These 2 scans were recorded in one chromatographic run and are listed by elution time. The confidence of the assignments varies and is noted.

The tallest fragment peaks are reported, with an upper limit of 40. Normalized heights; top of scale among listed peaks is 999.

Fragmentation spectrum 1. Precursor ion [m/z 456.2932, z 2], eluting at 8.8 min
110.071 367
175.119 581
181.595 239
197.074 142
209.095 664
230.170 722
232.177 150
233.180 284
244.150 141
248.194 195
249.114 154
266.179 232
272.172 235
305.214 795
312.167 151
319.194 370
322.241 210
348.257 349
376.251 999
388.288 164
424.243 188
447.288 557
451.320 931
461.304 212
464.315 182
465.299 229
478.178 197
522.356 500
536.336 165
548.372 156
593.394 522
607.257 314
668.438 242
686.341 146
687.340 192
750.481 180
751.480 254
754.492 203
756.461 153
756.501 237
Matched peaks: none made
Match: not identified

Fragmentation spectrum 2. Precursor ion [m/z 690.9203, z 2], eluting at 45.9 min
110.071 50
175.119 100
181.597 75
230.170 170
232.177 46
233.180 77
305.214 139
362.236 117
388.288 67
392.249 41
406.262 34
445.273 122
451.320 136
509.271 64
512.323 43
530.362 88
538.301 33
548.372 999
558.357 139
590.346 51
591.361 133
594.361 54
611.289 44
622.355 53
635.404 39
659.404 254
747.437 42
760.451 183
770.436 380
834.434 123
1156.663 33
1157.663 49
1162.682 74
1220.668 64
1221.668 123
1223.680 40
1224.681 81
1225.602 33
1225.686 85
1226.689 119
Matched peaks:
ion	m/z
y(1)+	451.320
y(2)+	548.372
b(1)+	392.249
y(2)-H2O+	530.362
tag ion	305.214
Match: (tmtpro)-SLGVGDPK(tmtpro)
Certainty: low

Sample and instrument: Sample species: Mus musculus. Experimental condition: material: liver; mixed channels: liver from 8 mouse strains (129S1/SvImJ, A/J, C57BL/6J, CAST/EiJ, NOD/ShiLtJ, NZO/HlLtJ, PWK/PhJ, WSB/EiJ). enzyme=trypsin. Data were collected with HCD fragmentation on Orbitrap Eclipse.